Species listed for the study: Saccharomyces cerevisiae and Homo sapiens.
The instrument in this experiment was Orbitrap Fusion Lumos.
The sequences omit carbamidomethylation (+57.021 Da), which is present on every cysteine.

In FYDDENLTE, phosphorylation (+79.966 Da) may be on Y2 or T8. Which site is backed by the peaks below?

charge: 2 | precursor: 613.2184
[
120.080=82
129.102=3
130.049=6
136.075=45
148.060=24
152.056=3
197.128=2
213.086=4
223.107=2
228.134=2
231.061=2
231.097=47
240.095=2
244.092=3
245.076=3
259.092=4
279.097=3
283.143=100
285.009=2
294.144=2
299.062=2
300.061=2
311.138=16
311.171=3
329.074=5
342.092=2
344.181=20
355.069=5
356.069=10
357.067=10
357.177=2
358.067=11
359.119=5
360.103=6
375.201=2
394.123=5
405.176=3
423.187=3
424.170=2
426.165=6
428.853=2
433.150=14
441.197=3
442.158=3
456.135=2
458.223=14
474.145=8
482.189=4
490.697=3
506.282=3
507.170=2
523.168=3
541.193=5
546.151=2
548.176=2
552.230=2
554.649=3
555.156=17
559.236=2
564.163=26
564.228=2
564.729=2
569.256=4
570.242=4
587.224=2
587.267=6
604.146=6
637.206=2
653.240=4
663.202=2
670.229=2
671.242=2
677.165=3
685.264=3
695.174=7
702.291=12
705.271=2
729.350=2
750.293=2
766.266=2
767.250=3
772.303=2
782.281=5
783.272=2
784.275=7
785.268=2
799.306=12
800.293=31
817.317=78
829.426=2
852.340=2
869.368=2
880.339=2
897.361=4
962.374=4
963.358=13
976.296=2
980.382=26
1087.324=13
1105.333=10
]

T8 carries the modification: FYDDENLT[Phospho]E. A fit to b2+ at 311.138, b3+ at 426.165 and b6+ at 784.275 is obtained with T8 and not with Y2.

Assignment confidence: 0.99
Fragment ions: 120.080 -> imm(F) | 130.049 -> y1-H2O+ | 136.075 -> imm(Y) | 148.060 -> y1+ | 228.134 -> NL internal | 231.061 -> DD internal | 231.097 -> y2-H3PO4+ | 244.092 -> EN internal | 245.076 -> DE internal | 279.097 -> YD internal | 283.143 -> a2+ | 311.138 -> b2+ | 329.074 -> y2+ | 342.092 -> DDE-H2O internal | 344.181 -> y3-H3PO4+ | 357.177 -> ENL internal | 359.119 -> DEN internal | 360.103 -> DDE internal | 394.123 -> YDD internal | 426.165 -> b3+ | 442.158 -> y3+ | 458.223 -> y4-H3PO4+ | 474.145 -> DDEN internal | 523.168 -> YDDE internal | 541.193 -> b4+ | 564.228 -> p-H3PO4++ | 564.729 -> p-H3PO4++ iso1 | 587.267 -> y5-H3PO4+ | 670.229 -> b5+ | 702.291 -> y6-H3PO4+ | 766.266 -> b6-H2O+ | 767.250 -> b6-NH3+ | 784.275 -> b6+ | 785.268 -> b6+ iso1 | 817.317 -> y7-H3PO4+ | 869.368 -> a7+ | 880.339 -> b7-NH3+ | 897.361 -> b7+